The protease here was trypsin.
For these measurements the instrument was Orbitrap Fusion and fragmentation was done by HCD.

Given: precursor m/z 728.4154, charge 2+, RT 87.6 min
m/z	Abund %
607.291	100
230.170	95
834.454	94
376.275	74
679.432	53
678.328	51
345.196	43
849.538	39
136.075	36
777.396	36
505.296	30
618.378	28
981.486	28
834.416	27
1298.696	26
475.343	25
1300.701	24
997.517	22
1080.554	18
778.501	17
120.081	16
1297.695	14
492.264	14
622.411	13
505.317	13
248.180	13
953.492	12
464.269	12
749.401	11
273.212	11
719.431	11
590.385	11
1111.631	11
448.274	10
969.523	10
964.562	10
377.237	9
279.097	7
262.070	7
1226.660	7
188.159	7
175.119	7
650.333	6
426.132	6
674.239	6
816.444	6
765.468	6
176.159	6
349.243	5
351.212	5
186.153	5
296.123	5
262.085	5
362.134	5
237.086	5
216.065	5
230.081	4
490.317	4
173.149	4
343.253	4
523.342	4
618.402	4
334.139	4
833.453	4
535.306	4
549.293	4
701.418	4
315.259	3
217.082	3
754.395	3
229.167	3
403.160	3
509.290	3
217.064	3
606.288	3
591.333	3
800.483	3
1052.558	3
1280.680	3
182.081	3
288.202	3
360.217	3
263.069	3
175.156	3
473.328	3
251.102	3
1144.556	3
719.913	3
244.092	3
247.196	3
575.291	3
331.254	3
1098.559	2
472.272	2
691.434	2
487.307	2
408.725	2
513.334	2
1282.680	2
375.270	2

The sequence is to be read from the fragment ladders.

The neutral mass calculated from the precursor m/z 728.4154 and charge 2+ is 1454.816 Da.

y ions read from the C-terminal end; the starting point is water plus a proton (19.018):
y1 376.275: +357.257 = K(+229.16)
y2 475.343: +99.068 = V
y3 622.411: +147.068 = F
y4 679.432: +57.021 = G
y5 778.501: +99.069 = V
y6 849.538: +71.037 = A
y7 964.562: +115.024 = D
y8 1111.631: +147.069 = F
From the final y ion to the whole peptide (MH+): 344.19 = D with the terminal +229.16

The b ladder begins at 1.007 (a proton) and is read from the N-terminus:
b1 345.196: +344.189 = D with the terminal +229.16
b2 492.264: +147.068 = F
b3 607.291: +115.027 = D
b4 678.328: +71.037 = A
b5 777.396: +99.068 = V
b6 834.416: +57.020 = G
b7 981.486: +147.070 = F
b8 1080.554: +99.068 = V
MH+ - H2O - last b ion: 357.26 = K(+229.16)

Match: [+229.1629]-DFDAVGFVK[+229.1629], calculated mass 1454.818 Da.

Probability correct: 99%
Peak annotations: y1 at 376.275 | y2 at 475.343 | y3 at 622.411 | y4 at 679.432 | y5 at 778.501 | y6 at 849.538 | y7 at 964.562 | y8 at 1111.631 | b1 at 345.196 | b2 at 492.264 | b3 at 607.291 | b4 at 678.328 | b5 at 777.396 | b6 at 834.416 | b7 at 981.486 | b8 at 1080.554 | a2 at 464.269 | a4 at 650.333 | a5 at 749.401 | a7 at 953.492 | a8 at 1052.558 | int FDA at 334.139 | immonium F at 120.081 | tag ion at 230.170